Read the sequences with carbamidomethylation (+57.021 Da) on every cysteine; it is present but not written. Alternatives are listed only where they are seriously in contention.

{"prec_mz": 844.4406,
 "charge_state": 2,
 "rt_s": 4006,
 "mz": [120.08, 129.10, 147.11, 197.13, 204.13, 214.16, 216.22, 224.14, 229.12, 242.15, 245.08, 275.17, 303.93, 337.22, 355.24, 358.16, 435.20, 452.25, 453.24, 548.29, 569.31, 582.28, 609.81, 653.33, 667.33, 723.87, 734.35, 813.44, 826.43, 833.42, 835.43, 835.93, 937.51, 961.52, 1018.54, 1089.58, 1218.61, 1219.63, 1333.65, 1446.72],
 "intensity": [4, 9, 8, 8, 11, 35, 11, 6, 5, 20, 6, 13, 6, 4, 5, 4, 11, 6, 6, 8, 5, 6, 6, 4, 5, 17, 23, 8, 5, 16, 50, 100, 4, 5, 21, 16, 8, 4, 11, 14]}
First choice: QILDEAGKVGELCAGK, high
Elemental formula: C71H122N20O25S
Monoisotopic mass: 1686.8611 Da
Precursor mass error: +3.3 ppm
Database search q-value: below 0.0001
Protein match: Vinculin (Vcl, Q64727)
Species: Mus musculus
Precursor neutral mass: 1686.867 Da
Residues whose order the peaks leave open: Q1-I2, G10-E11
What each peak is: 129.10 y1-H2O, 147.11 y1, 204.13 y2, 214.16 a2, 224.14 b2-H2O, 229.12 internal-LD, 242.15 b2, 245.08 internal-DE, 275.17 y3, 337.22 b3-H2O, 355.24 b3, 358.16 internal-LDE, 435.20 y4, 452.25 b4-H2O, 453.24 b4-NH3, 548.29 y5, 582.28 b5-NH3, 609.81 y12^2, 667.33 y13^2, 723.87 y14^2, 734.35 y7, 833.42 y8, 835.43 prec-H2O^2, 835.93 prec-NH3^2, 937.51 b9-NH3, 961.52 y9, 1018.54 y10, 1089.58 y11, 1218.61 y12, 1333.65 y13, 1446.72 y14

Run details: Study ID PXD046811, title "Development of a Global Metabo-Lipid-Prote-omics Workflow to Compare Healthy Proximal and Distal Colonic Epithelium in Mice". Sample organism: Mus musculus. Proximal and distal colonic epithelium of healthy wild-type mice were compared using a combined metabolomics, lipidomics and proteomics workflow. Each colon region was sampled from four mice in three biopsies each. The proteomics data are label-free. Sample details: genotype: wild type; health: healthy. Peptides were produced with trypsin as the protease. Peptides were fragmented with HCD and the spectra were recorded on Q Exactive HF-X.